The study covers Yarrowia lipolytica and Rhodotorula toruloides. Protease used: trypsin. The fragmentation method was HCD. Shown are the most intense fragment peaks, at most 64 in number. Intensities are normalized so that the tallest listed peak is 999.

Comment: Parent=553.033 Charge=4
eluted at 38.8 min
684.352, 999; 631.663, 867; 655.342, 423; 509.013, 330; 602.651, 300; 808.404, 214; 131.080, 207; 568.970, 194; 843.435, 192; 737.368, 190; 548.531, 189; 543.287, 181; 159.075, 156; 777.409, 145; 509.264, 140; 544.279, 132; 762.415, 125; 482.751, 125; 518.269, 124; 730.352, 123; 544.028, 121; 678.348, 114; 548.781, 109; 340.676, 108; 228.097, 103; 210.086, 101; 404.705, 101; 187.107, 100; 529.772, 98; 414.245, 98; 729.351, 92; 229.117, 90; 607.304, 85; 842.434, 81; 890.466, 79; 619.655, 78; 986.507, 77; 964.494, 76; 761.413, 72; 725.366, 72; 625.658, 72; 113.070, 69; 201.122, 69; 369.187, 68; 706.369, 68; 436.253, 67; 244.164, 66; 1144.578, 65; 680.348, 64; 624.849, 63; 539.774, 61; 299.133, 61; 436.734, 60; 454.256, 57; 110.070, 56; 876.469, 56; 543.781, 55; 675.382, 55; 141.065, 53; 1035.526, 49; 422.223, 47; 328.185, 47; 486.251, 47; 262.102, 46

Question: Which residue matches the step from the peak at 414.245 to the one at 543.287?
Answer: Gap of 129.042 observed, consistent with residue mass 129.043 for glutamate (E).

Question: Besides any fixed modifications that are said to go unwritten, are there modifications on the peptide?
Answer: No modification to report.

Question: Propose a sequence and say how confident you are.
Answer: GTSASTVRPMSVAGVAGHEAAPR, confident

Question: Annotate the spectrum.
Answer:
- immonium H, 110.070
- a2+, 131.080
- b2-H2O+, 141.065
- b2+, 159.075
- int(SV), 187.107
- int(TV), 201.122
- b3-H2O+, 228.097
- b4-H2O+, 299.133
- y6++, 340.676
- y7++, 369.187
- y8++, 404.705
- y4+, 414.245
- y10++, 482.751
- y11-H2O++, 509.264
- y11++, 518.269
- y5+, 543.287
- precursor-H2O++++, 548.531
- precursor-NH3++++, 548.781
- y17+++, 568.970
- y18+++, 602.651
- y19+++, 631.663
- y20+++, 655.342
- y6+, 680.348
- y21+++, 684.352
- y15++, 725.366
- y7+, 737.368
- y8+, 808.404
- y10+, 964.494
- y11+, 1035.526

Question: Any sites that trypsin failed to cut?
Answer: Count: 0.

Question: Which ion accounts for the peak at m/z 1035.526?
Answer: That's y11+ at m/z 1035.526, in other words the last 11 residues (AGVAGHEAAPR), charge 1+.

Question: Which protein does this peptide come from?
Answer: Uncharacterized protein (FGENESH: predicted gene_9.495, A0A0K3CK34, Rhodotorula toruloides), residues 524 to 546 (shared; other genes: 1).

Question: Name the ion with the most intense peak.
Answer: m/z 684.352 is identified as y21+++, representing the last 21 residues (SASTVRPMSVAGVAGHEAAPR), charge 3+.